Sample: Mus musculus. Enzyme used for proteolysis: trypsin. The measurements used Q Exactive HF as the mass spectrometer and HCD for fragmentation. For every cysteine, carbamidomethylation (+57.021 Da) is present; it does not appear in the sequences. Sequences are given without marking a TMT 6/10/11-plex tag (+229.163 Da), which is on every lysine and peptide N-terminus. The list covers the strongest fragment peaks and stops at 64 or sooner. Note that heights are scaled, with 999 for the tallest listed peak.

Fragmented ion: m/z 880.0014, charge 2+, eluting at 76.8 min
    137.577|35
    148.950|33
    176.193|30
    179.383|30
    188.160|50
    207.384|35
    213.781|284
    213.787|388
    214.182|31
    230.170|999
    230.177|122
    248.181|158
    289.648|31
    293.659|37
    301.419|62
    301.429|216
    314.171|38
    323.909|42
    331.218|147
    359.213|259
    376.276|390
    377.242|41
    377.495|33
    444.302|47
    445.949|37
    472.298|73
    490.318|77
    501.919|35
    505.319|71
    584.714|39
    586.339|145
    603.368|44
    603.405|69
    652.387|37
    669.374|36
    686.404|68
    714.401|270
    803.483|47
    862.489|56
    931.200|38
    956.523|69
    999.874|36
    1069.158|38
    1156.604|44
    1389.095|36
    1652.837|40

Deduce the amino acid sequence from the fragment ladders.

Converting the precursor at m/z 880.0014 (2+) to neutral mass gives 1757.988 Da.

In the y series, reading runs from the C-terminus and begins at water plus a proton (19.018):
y1 376.276: +357.258 = K(+229.16)
y2 490.318: +114.042 = N
y3 603.405: +113.087 = L/I
y5 803.483: +200.078 = a mass that would fit A + E
Taking the last y ion from MH+ leaves 955.51 = an unresolved gap

b series, N-terminal residue first, counted from a proton (1.007):
b1 359.213: +358.206 = E with the terminal +229.16
b2 472.298: +113.085 = L/I
b3 586.339: +114.041 = N
b4 714.401: +128.062 = Q
b6 956.523: +242.122 = a mass that would fit E + L/I
b8 1156.604: +200.081 = a mass that would fit A + E
Gap from the last b ion to MH+ - H2O: 584.38 = an unresolved gap

Putting the steps together: ELNQ<242.122><200.081>LNK. This is not a full sequence. Mass does not tell L from I, so L stands for either.

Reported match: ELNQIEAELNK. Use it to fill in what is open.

Gap 242.122 -> IE (242.127)
Gap 200.081 -> AE (200.080)
Total: 1757.993 Da calculated, 1757.988 Da from the precursor.

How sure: very likely
Matched peaks: {"230.170": "cleaved tag", "314.171": "int(IEA)", "331.218": "a1", "359.213": "b1", "376.276": "y1", "444.302": "a2", "472.298": "b2", "490.318": "y2", "586.339": "b3", "603.405": "y3", "686.404": "a4", "714.401": "b4", "803.483": "y5", "956.523": "b6", "1156.604": "b8"}